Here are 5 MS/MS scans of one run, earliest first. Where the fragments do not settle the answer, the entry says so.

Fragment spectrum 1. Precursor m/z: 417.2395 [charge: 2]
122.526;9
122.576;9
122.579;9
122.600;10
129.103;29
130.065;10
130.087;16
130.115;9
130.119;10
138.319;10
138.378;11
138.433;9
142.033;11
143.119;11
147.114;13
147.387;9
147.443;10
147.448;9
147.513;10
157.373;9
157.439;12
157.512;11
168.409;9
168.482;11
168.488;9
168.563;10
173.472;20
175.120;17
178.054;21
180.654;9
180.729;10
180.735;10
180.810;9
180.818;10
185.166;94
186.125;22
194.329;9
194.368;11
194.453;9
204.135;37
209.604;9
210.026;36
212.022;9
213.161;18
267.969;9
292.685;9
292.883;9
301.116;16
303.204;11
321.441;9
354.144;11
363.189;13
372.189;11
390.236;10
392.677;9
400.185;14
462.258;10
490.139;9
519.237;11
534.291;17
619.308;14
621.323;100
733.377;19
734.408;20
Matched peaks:
147.11 y1+
204.14 y2+
303.20 y3+
390.24 y4+
534.29 y6+
621.32 y7+
734.41 y8+
213.16 b2+
129.10 y1-H2O+
130.09 y1-NH3+
186.13 y2-H2O+
185.17 a2+
Match: VLSGSSVGK (confident, 99%)
Precursor mass error: -1.2 ppm
Intensity explained: 39%
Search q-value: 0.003
Protein: 50S ribosomal protein L17 (rplQ, Q1Q167)
Position in protein: 125-133
Species: Kuenenia stuttgartiensis

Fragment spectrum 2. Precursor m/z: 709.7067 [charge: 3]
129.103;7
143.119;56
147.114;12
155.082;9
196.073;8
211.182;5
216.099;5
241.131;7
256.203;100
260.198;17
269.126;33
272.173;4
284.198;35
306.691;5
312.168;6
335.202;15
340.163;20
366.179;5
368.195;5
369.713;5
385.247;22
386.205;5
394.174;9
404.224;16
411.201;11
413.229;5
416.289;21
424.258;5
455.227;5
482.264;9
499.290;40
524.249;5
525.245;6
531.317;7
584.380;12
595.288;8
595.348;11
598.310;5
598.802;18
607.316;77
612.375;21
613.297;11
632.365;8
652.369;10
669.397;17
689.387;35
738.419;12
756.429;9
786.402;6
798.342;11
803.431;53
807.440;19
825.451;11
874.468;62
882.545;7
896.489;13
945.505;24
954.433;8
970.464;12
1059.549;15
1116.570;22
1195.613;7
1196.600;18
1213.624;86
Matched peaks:
147.11 y1+
260.20 y2+
416.29 y4+
531.32 y5+
632.37 y6+
689.39 y7+
803.43 y8+
874.47 y9+
945.51 y10+
1059.55 y11+
1116.57 y12+
1213.62 y13+
607.32 y13++
284.20 b2+
385.25 b3+
499.29 b5+
612.38 b6+
669.40 b7+
756.43 b8+
129.10 y1-H2O+
786.40 y8-NH3+
1195.61 y13-H2O+
1196.60 y13-NH3+
598.31 y13-H2O++
598.80 y13-NH3++
424.26 b4-H2O+
738.42 b8-H2O+
825.45 b9-H2O+
896.49 b10-H2O+
143.12 a1+
256.20 a2+
584.38 a6+
155.08 PG internal
216.10 TGG internal
269.13 PGN internal
340.16 APGN internal
411.20 PGNAA internal
525.25 PGNAAN internal
Match: (+57.02)-LITGGLGSSAPGNAANGTDGVLK (likely, 70%)

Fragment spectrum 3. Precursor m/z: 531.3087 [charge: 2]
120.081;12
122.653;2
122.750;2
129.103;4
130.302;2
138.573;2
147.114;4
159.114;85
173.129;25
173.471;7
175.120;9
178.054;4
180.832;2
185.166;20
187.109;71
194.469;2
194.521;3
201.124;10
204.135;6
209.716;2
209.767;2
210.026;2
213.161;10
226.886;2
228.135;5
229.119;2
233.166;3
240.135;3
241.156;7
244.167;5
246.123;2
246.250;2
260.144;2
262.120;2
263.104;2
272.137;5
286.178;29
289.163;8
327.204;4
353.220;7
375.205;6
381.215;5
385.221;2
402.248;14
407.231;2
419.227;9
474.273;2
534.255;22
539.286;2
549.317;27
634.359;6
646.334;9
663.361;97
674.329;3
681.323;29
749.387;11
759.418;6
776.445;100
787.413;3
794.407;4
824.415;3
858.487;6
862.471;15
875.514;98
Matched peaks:
175.12 y1+
289.16 y2+
402.25 y3+
549.32 y4+
663.36 y5+
776.45 y6+
875.51 y7+
187.11 b2+
286.18 b3+
272.14 y2-NH3+
385.22 y3-NH3+
646.33 y5-NH3+
759.42 y6-NH3+
858.49 y7-NH3+
159.11 a2+
185.17 VL-CO internal
213.16 VL internal
228.14 LN internal
262.12 NF internal
327.20 VLN internal
375.21 LNF internal
474.27 VLNF internal
120.08 imm F
Match: SVVLNFINR (confident, 99%)
Precursor mass error: -0.1 ppm
Intensity explained: 73%
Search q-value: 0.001

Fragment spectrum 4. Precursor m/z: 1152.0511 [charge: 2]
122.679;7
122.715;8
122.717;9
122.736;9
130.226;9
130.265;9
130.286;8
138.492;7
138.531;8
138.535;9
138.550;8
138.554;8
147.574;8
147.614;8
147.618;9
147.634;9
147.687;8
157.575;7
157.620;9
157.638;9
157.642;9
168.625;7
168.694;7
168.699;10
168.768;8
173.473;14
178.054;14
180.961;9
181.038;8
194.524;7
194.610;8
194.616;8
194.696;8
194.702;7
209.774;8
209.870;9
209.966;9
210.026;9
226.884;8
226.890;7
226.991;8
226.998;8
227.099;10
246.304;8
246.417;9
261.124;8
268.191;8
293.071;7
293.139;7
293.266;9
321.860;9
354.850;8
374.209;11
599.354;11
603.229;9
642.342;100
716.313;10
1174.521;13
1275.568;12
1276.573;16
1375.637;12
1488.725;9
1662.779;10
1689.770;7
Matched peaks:
599.35 y6+
1174.52 y11+
1275.57 y12+
603.23 b6+
716.31 b7+
1276.57 y12+ M+1
Match: GDSEDVIVLVTGDNEC(+57.02)PAQGVK selected as M+1 (possible, 60%)

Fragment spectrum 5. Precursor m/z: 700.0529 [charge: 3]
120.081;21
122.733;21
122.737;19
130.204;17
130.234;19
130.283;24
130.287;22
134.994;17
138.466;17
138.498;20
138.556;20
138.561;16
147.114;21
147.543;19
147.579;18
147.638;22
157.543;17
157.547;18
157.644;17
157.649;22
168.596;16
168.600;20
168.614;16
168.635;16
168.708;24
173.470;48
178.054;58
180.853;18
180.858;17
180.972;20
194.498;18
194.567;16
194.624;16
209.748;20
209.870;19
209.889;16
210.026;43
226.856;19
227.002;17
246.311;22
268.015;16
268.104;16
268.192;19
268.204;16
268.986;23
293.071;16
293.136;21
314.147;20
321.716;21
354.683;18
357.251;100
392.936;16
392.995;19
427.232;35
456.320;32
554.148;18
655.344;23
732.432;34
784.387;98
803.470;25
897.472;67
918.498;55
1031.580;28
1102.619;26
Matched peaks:
147.11 y1+
357.25 y3+
456.32 y4+
732.43 y6+
803.47 y7+
918.50 y8+
1031.58 y9+
1102.62 y10+
314.15 b3+
427.23 b4+
655.34 b6+
784.39 b7+
897.47 b8+
120.08 imm F
Match: (+57.02)-AQGILDEIVALDAFEVPIK (likely, 75%)

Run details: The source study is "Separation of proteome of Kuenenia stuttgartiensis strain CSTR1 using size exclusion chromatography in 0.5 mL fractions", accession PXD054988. Sample species: Candidatus Kuenenia stuttgartensis. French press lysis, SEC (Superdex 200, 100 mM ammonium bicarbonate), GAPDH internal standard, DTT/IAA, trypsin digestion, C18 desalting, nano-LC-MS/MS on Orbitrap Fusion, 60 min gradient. The sample: run type: fraction series; strain: CSTR1; material: cell extract; extract: size exclusion fraction F4 (0.5 mL); fraction: F4. Peptides were generated by digestion with trypsin. Spectra from Orbitrap Fusion, fragmentation method HCD.